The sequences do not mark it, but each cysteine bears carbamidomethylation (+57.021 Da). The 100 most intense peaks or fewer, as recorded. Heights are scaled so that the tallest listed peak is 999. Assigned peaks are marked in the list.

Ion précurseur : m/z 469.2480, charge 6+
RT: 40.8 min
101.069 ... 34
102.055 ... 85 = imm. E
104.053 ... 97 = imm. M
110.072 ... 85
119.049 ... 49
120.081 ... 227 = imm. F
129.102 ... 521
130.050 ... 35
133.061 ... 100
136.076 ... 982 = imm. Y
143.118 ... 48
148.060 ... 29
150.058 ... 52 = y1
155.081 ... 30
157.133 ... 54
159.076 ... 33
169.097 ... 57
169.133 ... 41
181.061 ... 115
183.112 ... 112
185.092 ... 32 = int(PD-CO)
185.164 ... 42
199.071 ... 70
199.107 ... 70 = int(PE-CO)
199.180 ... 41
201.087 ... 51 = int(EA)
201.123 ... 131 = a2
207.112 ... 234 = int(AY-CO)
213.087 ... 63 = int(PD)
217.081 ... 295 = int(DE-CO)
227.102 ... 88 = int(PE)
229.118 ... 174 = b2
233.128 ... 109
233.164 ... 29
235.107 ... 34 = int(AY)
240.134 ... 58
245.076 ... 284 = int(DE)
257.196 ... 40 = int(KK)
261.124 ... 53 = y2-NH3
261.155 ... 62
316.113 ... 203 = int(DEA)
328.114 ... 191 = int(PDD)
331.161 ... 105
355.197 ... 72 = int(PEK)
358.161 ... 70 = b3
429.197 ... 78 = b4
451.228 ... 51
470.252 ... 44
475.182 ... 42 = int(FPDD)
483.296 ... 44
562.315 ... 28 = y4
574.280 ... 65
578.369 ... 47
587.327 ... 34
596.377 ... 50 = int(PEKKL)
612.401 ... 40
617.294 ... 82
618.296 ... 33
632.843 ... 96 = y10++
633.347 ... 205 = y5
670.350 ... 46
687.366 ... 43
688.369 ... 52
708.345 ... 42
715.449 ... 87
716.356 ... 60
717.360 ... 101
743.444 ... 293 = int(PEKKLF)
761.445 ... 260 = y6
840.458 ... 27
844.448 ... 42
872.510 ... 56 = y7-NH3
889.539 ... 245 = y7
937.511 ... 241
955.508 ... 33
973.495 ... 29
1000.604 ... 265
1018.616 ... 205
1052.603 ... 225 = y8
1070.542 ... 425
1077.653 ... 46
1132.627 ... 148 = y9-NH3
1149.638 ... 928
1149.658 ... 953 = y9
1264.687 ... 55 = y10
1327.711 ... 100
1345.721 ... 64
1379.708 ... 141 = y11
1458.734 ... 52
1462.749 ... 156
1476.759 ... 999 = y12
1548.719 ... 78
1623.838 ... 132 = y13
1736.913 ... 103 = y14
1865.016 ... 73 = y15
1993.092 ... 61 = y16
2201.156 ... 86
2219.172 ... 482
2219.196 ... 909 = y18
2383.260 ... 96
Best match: LDEAYPEKKLFPDDPYKKARQKM
Probability correct: 99%
Elemental formula: C128H200N32O37S
Monoisotopic mass: 2809.4473 Da
Matched intensity: 59%
Backbone bonds with an ion: 18 of 22
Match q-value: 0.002
Neutral mass: 2809.444 Da

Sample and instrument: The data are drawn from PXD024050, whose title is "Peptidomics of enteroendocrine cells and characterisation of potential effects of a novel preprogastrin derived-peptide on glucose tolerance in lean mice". The sample under study is from Mus musculus. Take into account that no protease digestion was applied to these peptides. Note that the instrument was Q Exactive.